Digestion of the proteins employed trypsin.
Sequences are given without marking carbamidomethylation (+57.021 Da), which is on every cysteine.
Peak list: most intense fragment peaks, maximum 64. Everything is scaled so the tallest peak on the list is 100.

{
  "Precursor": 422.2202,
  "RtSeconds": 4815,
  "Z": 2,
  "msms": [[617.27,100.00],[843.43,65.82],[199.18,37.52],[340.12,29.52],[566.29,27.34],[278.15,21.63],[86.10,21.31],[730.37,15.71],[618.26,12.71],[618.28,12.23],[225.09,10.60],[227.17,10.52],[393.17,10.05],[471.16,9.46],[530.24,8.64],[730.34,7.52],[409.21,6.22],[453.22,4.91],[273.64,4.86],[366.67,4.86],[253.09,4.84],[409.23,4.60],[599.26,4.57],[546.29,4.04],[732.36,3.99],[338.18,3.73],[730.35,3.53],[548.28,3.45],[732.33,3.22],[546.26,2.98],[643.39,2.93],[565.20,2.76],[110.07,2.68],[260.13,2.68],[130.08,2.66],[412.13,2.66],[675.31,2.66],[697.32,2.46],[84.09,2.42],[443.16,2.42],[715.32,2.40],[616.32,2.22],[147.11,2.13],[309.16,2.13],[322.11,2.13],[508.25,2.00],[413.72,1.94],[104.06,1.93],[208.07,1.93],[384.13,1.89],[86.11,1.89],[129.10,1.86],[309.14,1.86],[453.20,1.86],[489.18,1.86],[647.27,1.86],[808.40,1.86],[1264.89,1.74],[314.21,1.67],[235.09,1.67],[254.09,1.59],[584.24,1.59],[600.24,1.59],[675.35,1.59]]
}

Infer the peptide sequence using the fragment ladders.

For precursor m/z 422.2202 and charge 2+: neutral mass 842.426 Da.

y ions read from the C-terminal end; the starting point is water plus a proton (19.018):
y2 278.15: +259.13 = a gap that may be K + M (this step gives no order)
y3 393.17: +115.02 = D
y4 530.24: +137.07 = H
y5 617.27: +87.03 = S
y6 730.35: +113.08 = L/I
The whole peptide (MH+) lies 113.08 above the last y ion, matching L/I

b series read N-terminus first; origin at a proton (1.007):
b2 227.17: +226.16 = perhaps L/I + L/I
b3 314.21: +87.04 = S
b5 566.29: +252.08 = a gap that may be D + H (this step gives no order)
b6 697.32: +131.03 = M
What is left from the last b ion to MH+ less water: 128.10 = K

With a calculated mass of 842.432 Da, LISHDMK is the matched peptide. The ladders do not distinguish L from I.

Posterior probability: 0.99
Peak assignments: 86.10 [L/I immonium], 129.10 [y1-H2O], 199.18 [a2], 225.09 [internal SH], 227.17 [b2], 253.09 [internal HD], 278.15 [y2], 309.14 [y5++], 314.21 [b3], 322.11 [internal SHD-H2O], 338.18 [internal ISH], 340.12 [internal SHD], 384.13 [internal HDM], 393.17 [y3], 471.16 [internal SHDM], 530.24 [y4], 548.28 [b5-H2O], 566.29 [b5], 599.26 [y5-H2O], 600.24 [y5-NH3], 617.27 [y5], 697.32 [b6], 730.35 [y6], 843.43 [precursor]